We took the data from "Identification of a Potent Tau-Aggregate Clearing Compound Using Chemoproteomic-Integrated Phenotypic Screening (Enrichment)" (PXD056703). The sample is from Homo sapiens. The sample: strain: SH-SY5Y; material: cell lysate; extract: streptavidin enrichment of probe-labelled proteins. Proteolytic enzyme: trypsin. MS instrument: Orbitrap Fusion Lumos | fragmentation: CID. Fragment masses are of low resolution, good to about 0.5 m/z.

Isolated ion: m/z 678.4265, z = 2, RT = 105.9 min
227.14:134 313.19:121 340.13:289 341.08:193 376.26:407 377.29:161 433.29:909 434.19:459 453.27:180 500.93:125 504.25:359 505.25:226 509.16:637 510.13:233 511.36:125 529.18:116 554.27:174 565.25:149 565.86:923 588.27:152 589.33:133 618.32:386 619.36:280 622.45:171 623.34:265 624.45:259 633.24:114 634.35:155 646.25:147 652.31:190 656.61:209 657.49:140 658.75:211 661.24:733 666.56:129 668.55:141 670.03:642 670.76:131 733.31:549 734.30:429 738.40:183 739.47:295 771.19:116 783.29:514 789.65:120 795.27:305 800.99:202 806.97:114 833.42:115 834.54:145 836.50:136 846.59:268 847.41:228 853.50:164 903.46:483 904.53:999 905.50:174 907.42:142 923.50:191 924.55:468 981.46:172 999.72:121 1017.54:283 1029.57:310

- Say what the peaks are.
  227.14: b2
340.13: b3
376.26: y1
433.29: y2
453.27: b4
504.25: y3
565.25: y9 2+
618.32: y4
623.34: b6
733.31: y5
738.40: b7
834.54: b8-H2O
903.46: y7
923.50: b9

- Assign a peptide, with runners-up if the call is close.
  1) ILLLGLDNAGK[TMT6plex] (confidence 90%)
2) ILILGLDNAGK[TMT6plex] (confidence 5%)

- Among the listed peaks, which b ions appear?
  b2, b3, b4, b6, b7 and b9.

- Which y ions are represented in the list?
  y1, y2, y3, y4, y5, y7 and y9.

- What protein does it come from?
  ADP-ribosylation factor-like protein 3 (ARL3, P36405), residues 20 to 30; the same sequence is also encoded elsewhere (other genes: 1).

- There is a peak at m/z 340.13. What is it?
  The peak at m/z 340.13 belongs to b3, i.e. the first 3 residues (ILL), charge 1+.